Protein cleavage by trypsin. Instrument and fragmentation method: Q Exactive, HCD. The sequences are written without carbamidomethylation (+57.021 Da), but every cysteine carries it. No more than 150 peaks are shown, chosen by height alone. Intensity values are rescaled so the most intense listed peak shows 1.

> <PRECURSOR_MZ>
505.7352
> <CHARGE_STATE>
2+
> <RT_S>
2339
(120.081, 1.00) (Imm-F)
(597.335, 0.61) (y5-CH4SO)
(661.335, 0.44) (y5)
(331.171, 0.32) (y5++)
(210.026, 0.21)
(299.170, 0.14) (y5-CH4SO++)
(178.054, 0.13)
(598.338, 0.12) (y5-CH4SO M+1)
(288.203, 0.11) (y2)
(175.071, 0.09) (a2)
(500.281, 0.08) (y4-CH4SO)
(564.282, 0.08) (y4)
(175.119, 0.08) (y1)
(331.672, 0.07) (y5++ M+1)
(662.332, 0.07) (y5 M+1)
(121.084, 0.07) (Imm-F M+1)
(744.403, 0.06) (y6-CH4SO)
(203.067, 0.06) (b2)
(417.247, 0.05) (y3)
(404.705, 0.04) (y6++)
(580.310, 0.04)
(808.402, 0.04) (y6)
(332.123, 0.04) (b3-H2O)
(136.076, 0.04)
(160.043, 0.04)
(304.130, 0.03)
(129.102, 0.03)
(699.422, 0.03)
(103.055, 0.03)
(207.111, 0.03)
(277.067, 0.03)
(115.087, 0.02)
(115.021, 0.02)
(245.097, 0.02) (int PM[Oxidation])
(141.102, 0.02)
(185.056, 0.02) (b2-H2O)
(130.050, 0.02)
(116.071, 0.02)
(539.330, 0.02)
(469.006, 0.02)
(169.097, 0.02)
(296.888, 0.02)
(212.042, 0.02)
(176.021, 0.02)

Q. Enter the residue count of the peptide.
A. 8 amino acid residues.

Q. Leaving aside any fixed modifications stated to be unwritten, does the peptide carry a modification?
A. Yes, it carries oxidation on M5.

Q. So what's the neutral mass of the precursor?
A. Subtract 1.00728 from the m/z and multiply the result by 2: 1009.456 Da.

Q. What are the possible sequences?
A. DSFPM[Oxidation]EIR (0.90) or DSFPM[Oxidation]ELR (0.10)

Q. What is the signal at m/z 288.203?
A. At m/z 288.203 the ion is y2, which denotes the last 2 residues (IR), charge 1+.